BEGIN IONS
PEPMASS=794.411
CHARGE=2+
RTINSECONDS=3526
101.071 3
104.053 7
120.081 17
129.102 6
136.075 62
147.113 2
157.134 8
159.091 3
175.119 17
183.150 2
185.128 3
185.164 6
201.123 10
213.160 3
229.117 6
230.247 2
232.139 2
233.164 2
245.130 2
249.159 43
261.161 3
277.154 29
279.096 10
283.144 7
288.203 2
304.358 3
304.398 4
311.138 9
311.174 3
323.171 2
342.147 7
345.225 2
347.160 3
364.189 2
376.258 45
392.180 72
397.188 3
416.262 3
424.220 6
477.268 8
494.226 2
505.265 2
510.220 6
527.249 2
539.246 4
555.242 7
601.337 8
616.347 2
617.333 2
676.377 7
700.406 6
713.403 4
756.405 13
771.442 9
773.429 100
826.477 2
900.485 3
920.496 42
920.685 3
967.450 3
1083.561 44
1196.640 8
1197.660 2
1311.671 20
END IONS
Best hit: IYDIYFPPQYLR (0.99)
Chemical formula: C79H110N16O19
Calculated monoisotopic mass: 1586.8133 Da
Share of listed intensity explained: 76%
Cleavages seen: 8 of 11
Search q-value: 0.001
Fragment annotation: immonium Q at 101.071 | immonium F at 120.081 | immonium Y at 136.075 | y1 at 175.119 | int. DI-CO at 201.123 | int. DI at 229.117 | int. FP at 245.130 | a2 at 249.159 | b2 at 277.154 | int. YD at 279.096 | int. YF-CO at 283.144 | y2 at 288.203 | int. YF at 311.138 | int. PPQ at 323.171 | a3 at 364.189 | b3 at 392.180 | int. IYF at 424.220 | a4 at 477.268 | b4 at 505.265 | int. DIYF at 539.246 | int. YDIY at 555.242 | y5 at 676.377 | y6-NH3 at 756.405 | y6 at 773.429 | y7 at 920.496 | y8 at 1083.561 | y9 at 1196.640 | y10 at 1311.671

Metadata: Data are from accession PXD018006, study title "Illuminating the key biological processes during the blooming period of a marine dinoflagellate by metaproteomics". Taxon: Prorocentrum donghaiense. Sample conditions: material: cells (field phytoplankton); setting: coastal sea, dinoflagellate bloom area; extract: tryptic peptides, high-pH reversed-phase fraction. Digestion of the proteins employed trypsin. The fragmentation method was HCD, and the measurements were made on Q Exactive HF.